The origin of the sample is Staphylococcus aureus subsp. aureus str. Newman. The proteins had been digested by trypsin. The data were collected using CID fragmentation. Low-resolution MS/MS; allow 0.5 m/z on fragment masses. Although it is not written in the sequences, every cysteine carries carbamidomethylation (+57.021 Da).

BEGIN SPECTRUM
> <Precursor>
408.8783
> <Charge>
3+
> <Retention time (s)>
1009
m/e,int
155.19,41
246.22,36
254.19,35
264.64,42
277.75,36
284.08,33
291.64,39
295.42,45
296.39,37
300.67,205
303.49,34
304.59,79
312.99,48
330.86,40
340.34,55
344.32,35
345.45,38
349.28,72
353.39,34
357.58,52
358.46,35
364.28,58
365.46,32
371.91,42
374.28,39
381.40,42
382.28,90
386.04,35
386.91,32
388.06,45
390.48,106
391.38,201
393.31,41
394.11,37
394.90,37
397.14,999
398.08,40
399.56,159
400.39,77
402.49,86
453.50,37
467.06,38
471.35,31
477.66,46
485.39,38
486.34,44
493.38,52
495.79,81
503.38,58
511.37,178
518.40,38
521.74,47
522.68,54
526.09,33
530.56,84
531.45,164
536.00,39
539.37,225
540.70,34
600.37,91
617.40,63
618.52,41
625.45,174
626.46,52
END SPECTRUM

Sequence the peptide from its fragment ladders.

Precursor (3+) at m/z 408.8783: neutral mass 1223.613 Da.

y-ion ladder, read starting at the C-terminus, from H2O plus a proton (19.018):
y(n) 155.19: +136.17 = unidentified residues
y(n) 254.19: +99.00 = V
y(n) 382.28: +128.09 = K/Q
y(n) 511.37: +129.09 = E
y(n) 625.45: +114.08 = N
What is left from the last y ion to MH+: 599.17 = unidentified residues

b ladder (N-terminus first), start = proton (1.007):
b(n) 485.39: +484.38 = unidentified residues
b(n) 600.37: +114.98 = D

What the steps support is <484.38>DNE(K/Q)V<136.17>; they leave the rest open.

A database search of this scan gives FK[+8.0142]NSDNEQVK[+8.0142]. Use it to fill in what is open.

484.38: FK[+8.0142]NS, 484.253 by calculation
136.17: K[+8.0142], 136.109 by calculation
Peptide mass: 1223.612 Da (calculated).

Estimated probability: 0.99
Labelled peaks:
mz,ion
155.19,y1
254.19,y2
300.67,b5^2
382.28,y3
485.39,b4
511.37,y4
530.56,y9-H2O^2
539.37,y9^2
600.37,b5
625.45,y5
626.46,y5 iso1